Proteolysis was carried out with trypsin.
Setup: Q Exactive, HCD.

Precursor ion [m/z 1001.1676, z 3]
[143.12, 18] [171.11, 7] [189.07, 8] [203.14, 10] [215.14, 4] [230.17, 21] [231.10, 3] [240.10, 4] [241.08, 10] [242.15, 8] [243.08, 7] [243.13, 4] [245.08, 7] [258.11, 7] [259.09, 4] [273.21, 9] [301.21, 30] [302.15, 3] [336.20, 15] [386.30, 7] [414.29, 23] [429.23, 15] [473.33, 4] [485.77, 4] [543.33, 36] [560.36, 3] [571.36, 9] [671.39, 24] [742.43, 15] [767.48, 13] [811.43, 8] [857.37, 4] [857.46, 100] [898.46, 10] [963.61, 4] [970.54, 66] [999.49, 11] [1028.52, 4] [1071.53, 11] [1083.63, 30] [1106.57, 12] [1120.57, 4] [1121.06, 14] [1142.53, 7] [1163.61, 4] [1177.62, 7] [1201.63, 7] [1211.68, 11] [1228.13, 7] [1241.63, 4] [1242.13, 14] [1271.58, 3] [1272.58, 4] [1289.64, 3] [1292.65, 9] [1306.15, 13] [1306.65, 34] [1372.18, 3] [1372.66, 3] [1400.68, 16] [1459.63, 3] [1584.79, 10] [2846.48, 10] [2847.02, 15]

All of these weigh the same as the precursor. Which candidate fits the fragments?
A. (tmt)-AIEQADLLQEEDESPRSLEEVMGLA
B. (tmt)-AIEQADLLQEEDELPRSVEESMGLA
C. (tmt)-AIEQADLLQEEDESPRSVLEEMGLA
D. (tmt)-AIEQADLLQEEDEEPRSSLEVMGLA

C - (tmt)-AIEQADLLQEEDESPRSVLEEMGLA.

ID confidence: 0.99
Ion assignments: 857.46 (b_6+), 970.54 (b_7+), 543.33 (b_3+), 1306.65 (b_21++ M+1), 301.21 (b_1+), 1083.63 (b_8+), 671.39 (b_4+), 414.29 (b_2+), 230.17 (whole tag), 143.12 (int GL-CO), 1400.68 (y_13-NH3+), 742.43 (b_5+), 1306.15 (b_21++), 1211.68 (b_9+), 241.08 (int EE-H2O), 1584.79 (b_12+), 203.14 (y_2+), 273.21 (a_1+), 189.07 (int MG), 242.15 (y_3-H2O+), 258.11 (int EQ), 386.30 (a_2+), 171.11 (int GL), 1201.63 (y_11+), 245.08 (int ED), 243.13 (int IE), 259.09 (int EE), 1241.63 (b_20++), 1120.57 (b_18++), 215.14 (int IE-CO), 240.10 (int EQ-H2O), 302.15 (int MGL), 231.10 (int EE-CO)